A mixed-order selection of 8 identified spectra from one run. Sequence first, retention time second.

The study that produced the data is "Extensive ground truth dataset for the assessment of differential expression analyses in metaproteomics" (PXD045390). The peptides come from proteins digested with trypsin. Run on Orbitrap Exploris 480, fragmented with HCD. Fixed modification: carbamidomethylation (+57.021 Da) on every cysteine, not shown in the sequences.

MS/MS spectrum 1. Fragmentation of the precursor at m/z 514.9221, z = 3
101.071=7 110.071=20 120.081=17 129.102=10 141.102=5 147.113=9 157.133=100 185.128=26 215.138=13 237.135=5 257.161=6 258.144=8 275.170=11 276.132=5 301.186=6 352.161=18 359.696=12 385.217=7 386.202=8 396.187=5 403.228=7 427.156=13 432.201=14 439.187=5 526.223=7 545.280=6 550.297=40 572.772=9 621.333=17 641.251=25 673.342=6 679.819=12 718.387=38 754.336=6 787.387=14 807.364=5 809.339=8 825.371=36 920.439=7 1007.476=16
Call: ALDVHSSDPAFQQK - 99%
Matched peaks: 157.133 a2 | 550.297 y4 | 718.387 y6 | 825.371 b8 | 185.128 b2 | 110.071 immonium H | 352.161 internal DVH | 120.081 immonium F | 621.333 y5 | 1007.476 y9 | 427.156 internal HSSD | 359.696 y6++ | 679.819 y12++ | 275.170 y2 | 129.102 y1-H2O | 572.772 y10++ | 147.113 y1 | 258.144 y2-NH3 | 386.202 y3-NH3 | 920.439 y8 | 385.217 y3-H2O | 101.071 immonium Q | 403.228 y3 | 257.161 y2-H2O | 237.135 internal VH | 807.364 b8-H2O | 276.132 internal FQ
Recorded at 52.1 min

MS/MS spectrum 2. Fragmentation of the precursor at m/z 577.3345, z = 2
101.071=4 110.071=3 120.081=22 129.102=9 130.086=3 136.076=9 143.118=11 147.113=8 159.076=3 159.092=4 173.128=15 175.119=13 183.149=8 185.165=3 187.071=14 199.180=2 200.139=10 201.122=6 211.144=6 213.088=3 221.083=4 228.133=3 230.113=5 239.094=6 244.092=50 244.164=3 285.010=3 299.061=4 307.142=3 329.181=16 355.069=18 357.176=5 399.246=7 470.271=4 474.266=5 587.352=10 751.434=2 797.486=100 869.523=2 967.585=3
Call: DAGIPIIAIDR - 99%
Matched peaks: 797.486 y7 | 244.092 b3 | 329.181 a4 | 187.071 b2 | 175.119 y1 | 587.352 y5 | 183.149 internal IP-CO | 399.246 y7++ | 211.144 internal IP | 474.266 y4 | 357.176 b4 | 967.585 y9 | 159.076 a2 | 751.434 b8
Recorded at 108.2 min

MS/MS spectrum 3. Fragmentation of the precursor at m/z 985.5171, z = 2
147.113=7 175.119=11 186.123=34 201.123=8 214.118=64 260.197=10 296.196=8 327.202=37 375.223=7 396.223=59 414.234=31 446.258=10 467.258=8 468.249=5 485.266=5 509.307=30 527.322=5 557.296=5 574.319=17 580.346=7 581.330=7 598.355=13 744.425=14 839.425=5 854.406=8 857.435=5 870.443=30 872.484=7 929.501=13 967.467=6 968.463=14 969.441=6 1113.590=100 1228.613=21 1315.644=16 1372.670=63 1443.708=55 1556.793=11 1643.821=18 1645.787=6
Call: NVLSIAGSDPSGGAGIQADLK - 99%
Matched peaks: 1113.590 y12 | 214.118 b2 | 1372.670 y15 | 396.223 b4-H2O | 1443.708 y16 | 327.202 b3 | 186.123 a2 | 414.234 b4 | 509.307 b5-H2O | 870.443 y19-NH3++ | 1228.613 y13 | 1643.821 y18 | 574.319 y5 | 1315.644 y14 | 744.425 y7 | 929.501 y10 | 598.355 b6 | 1556.793 y17 | 446.258 y4 | 260.197 y2 | 201.123 internal LS | 581.330 b6-NH3 | 872.484 y9 | 580.346 b6-H2O | 375.223 y3 | 147.113 y1 | 527.322 b5 | 557.296 y12++ | 839.425 b9-H2O | 857.435 b9
Recorded at 96.8 min

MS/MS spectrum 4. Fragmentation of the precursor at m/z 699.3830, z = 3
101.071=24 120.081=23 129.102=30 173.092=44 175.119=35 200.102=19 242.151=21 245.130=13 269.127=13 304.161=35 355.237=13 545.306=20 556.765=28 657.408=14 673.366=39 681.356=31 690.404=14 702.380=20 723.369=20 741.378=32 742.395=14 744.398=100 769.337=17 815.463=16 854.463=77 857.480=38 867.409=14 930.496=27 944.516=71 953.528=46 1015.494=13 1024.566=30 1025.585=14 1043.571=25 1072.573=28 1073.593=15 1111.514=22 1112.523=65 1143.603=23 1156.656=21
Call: KPEVDATLVAQSIAQQLER - 99%
Matched peaks: 744.398 y6 | 854.463 b8 | 944.516 y8 | 953.528 b9 | 173.092 internal AT | 673.366 y5 | 857.480 y7 | 175.119 y1 | 304.161 y2 | 741.378 b7 | 1024.566 b10 | 1072.573 y9 | 101.071 immonium Q | 1143.603 y10 | 242.151 internal QL | 545.306 y4 | 723.369 b7-H2O | 200.102 internal AQ
Recorded at 114.3 min

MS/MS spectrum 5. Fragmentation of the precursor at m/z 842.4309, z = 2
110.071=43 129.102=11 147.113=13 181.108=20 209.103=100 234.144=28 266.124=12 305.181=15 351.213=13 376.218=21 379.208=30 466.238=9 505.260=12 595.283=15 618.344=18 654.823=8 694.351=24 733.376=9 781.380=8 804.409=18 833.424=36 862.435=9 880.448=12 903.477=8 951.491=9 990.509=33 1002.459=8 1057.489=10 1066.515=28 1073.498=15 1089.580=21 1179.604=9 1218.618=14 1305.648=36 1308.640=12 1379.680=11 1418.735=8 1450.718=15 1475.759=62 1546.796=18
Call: HAGLSEVSVADIEAASK - 99%
Matched peaks: 209.103 b2 | 1475.759 y15 | 110.071 immonium H | 833.424 p-H2O++ | 1305.648 y13 | 990.509 y10 | 379.208 b4 | 234.144 y2 | 1066.515 b11 | 694.351 b7 | 376.218 y4 | 1089.580 y11 | 181.108 a2 | 804.409 y8 | 618.344 y6 | 1546.796 y16 | 1450.718 b15 | 595.283 b6 | 305.181 y3 | 1218.618 y12 | 147.113 y1 | 351.213 a4 | 266.124 b3 | 505.260 y5 | 880.448 b9 | 1308.640 b13 | 129.102 y1-H2O | 1379.680 b14 | 951.491 b10 | 466.238 b5 | 1179.604 b12 | 862.435 b9-H2O | 733.376 y7 | 903.477 y9 | 781.380 b8 | 654.823 b13++ | 1418.735 y14
Recorded at 75.2 min

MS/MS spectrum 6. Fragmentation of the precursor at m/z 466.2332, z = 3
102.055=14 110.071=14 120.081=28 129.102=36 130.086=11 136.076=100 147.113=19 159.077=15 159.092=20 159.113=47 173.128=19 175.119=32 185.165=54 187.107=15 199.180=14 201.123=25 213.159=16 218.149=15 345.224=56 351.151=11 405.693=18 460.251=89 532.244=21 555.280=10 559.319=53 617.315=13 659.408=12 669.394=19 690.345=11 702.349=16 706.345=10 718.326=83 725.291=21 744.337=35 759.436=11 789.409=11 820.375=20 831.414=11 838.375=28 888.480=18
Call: YGCKESLVDGIR - 99%
Matched peaks: 136.076 immonium Y | 460.251 y4 | 345.224 y3 | 185.165 internal LV-CO | 559.319 y5 | 175.119 y1 | 838.375 b7 | 201.123 internal SL | 725.291 b6 | 173.128 internal SL-CO | 888.480 y8 | 213.159 internal LV | 102.055 immonium E | 617.315 y11++ | 759.436 y7
Recorded at 54.6 min

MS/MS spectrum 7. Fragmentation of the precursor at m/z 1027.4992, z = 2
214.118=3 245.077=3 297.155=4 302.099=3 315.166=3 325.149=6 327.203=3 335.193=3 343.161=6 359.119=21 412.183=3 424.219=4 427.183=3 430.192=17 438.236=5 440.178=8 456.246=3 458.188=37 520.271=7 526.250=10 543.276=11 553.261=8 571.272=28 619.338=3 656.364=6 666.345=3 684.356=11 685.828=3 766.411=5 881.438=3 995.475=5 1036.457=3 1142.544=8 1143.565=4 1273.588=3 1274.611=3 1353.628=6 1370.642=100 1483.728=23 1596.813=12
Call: DEGGVILPMFNDFVNASTK - 99%
Matched peaks: 1370.642 y12 | 458.188 b5 | 571.272 b6 | 1483.728 y13 | 359.119 b4 | 430.192 a5 | 1596.813 y14 | 684.356 b7 | 543.276 a6 | 1142.544 y10 | 440.178 b5-H2O | 553.261 b6-H2O | 520.271 y5 | 1353.628 y12-NH3 | 343.161 internal EGGV | 656.364 a7 | 995.475 y9 | 766.411 y7 | 666.345 b7-H2O | 881.438 y8 | 327.203 internal GGVI | 685.828 y12++ | 302.099 b3 | 1273.588 y11 | 214.118 internal VN | 619.338 y6 | 245.077 b2 | 335.193 y3
Recorded at 127.1 min

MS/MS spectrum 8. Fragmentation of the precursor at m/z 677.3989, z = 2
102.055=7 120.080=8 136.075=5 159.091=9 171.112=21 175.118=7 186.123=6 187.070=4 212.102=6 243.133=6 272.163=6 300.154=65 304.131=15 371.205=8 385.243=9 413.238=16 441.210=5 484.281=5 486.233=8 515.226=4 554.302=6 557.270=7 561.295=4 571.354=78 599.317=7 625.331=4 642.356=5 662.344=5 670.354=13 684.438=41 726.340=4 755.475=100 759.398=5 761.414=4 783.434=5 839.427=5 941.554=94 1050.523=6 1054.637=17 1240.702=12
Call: IGELWALPSLVR - 99%
Matched peaks: 755.475 y7 | 941.554 y8 | 571.354 y5 | 300.154 b3 | 684.438 y6 | 171.112 b2 | 1054.637 y9 | 413.238 b4 | 670.354 b6 | 1240.702 y11 | 159.091 immonium W | 385.243 a4 | 486.233 internal GELW | 371.205 internal LWA | 175.118 y1 | 102.055 immonium E | 599.317 b5 | 243.133 internal EL | 642.356 a6 | 783.434 b7 | 187.070 internal GE
Further peaks fit a co-eluting peptide: ISGFTGYLPNPMG [z=2] - 304.131 y3 | 515.226 y5 | 726.340 b7 | 839.427 b8 | 1050.523 b10
Recorded at 121.0 min